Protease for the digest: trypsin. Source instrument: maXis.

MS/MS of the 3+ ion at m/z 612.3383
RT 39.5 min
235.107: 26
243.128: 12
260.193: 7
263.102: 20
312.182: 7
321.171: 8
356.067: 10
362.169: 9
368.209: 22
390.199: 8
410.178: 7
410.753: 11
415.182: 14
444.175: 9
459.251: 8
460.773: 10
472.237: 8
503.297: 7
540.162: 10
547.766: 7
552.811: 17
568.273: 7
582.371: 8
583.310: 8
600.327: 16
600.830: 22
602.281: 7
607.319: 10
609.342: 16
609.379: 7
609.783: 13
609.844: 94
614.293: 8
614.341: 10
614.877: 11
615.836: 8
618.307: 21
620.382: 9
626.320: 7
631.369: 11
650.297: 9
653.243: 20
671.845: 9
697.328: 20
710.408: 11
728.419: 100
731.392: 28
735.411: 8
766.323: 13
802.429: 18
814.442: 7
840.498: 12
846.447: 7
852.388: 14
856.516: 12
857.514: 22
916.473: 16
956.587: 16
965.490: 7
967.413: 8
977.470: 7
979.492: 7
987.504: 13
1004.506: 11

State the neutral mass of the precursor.
The value is 1833.993 Da, the product of (m/z − 1.00728) and 3.

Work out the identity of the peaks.
368.21 [b_6^2], 390.20 [y_3], 472.24 [y_4-17], 552.81 [b_10^2], 600.83 [b_11-17^2], 609.34 [b_11^2], 618.31 [y_5], 620.38 [b_5], 731.39 [y_6], 735.41 [b_6], 802.43 [y_7], 916.47 [y_8], 987.50 [y_9]

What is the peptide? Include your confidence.
KQILHDIANALEVNEK (confidence 0.99)

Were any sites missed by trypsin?
The enzyme failed to cut after K1, giving a count of 1.

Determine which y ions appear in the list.
y3, y5, y6, y7, y8 and y9.

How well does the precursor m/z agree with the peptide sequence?
The m/z should be 612.3389 in theory, so the error is -1.0 ppm.